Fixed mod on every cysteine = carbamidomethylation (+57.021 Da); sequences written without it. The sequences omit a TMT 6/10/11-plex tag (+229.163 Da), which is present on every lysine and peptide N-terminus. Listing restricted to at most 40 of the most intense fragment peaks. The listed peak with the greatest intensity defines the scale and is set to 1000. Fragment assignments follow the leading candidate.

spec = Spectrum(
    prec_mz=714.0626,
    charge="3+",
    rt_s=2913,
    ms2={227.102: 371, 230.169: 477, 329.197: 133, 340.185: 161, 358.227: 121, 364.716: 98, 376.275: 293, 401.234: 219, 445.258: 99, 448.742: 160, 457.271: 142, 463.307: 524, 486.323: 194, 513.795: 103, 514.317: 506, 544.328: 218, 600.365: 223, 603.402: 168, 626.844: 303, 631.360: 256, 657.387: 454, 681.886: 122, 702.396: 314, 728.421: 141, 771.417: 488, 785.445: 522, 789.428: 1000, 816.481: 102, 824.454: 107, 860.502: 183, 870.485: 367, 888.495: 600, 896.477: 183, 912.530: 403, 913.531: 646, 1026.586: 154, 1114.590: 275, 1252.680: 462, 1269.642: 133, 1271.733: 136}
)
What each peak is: 376.275 = y1+ +K, 463.307 = y2+ +S, 600.365 = y3+ +H, 657.387 = y4+ +G, 329.197 = y4++, 728.421 = y5+ +A, 364.716 = y5++, 785.445 = y6+ +G, 1026.586 = y8+ +LQ, 513.795 = y8++, 1252.680 = y10+ +PE, 626.844 = y10++, 358.227 = b2+ +AG, 445.258 = b3+ +S, 544.328 = b4+ +V, 631.360 = b5+ +S, 702.396 = b6+ +A, 789.428 = b7+ +S, 888.495 = b8+ +V, 1114.590 = b10+ +PE, 896.477 = y7-NH3+, 448.742 = y7-NH3++, 771.417 = b7-H2O+, 870.485 = b8-H2O+, 860.502 = a8+, 227.102 = internal PE, 340.185 = internal PEL, 230.169 = intact tag
Call: AGSVSASVPELQGAGHSK
Estimated confidence: 99%
Alternatives: none
Elemental formula: C86[13C]8H156N24[15N]2O30 | Calculated mass: 2139.1690 Da | Error: -1.4 ppm | Share of listed intensity explained: 75% | Cleavages seen: 14 of 17 | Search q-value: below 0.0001 | From protein: AHNAK nucleoprotein (AHNAK, A0ABI8ARF9) | Protein positions: 151-168 | Protein's organism: Felis catus | Order not fixed by the main ion series: A1-G2, P9-E10, L11-Q12

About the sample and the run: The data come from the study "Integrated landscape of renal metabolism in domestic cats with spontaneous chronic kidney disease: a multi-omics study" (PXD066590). Taxonomy: Felis catus. Conditions of this sample: material: kidney cortex. The sample was digested using trypsin. The measurements were made on Orbitrap Fusion Lumos.